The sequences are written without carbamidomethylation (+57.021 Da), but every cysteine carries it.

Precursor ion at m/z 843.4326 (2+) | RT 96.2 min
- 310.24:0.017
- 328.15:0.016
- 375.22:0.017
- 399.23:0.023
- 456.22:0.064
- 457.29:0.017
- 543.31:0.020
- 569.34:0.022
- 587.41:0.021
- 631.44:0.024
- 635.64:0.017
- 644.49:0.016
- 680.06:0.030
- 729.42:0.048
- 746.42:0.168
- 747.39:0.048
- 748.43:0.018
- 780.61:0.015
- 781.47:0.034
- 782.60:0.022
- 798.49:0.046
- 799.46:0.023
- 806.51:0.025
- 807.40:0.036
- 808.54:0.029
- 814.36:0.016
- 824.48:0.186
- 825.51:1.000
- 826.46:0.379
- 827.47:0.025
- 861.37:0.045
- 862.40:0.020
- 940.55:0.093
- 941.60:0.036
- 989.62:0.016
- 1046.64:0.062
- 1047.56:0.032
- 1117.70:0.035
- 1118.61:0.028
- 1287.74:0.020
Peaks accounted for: 825.51 -> b9+, 826.46 -> b9+ 13C, 746.42 -> y6+, 940.55 -> b10+, 456.22 -> b5+, 1046.64 -> y9+, 747.39 -> y6+ 13C, 861.37 -> y7+, 941.60 -> b10+ 13C, 807.40 -> b9-H2O+, 1117.70 -> y10+, 1047.56 -> y9+ 13C, 680.06 -> y13++, 631.44 -> y5-H2O+, 399.23 -> b4+, 569.34 -> b6+, 1287.74 -> y12+, 862.40 -> y7+ 13C, 457.29 -> b5+ 13C, 310.24 -> b3-H2O+
Likeliest peptide: [Formyl]-VTVAGLAGKDPVQCSR
How sure: medium, 80%
Alternative assignments: VT[Formyl]VAGLAGKDPVQCSR [very low, 5%]
From protein: Parkinson disease protein 7 (PARK7, Q99497) | Location: 33-48 | Taxon: Homo sapiens

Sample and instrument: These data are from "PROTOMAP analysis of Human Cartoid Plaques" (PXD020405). The sample material stems from Homo sapiens. The sample: material: carotid atherosclerotic plaque tissue; clinical group: carotid atherosclerosis; method: SDS-PAGE in-gel tryptic digest, label-free LC-MS/MS; fraction: gel band 20. Enzyme: trypsin. MS2 fragmentation method: CID. Fragments were measured at unit resolution, so match them within 0.5 m/z.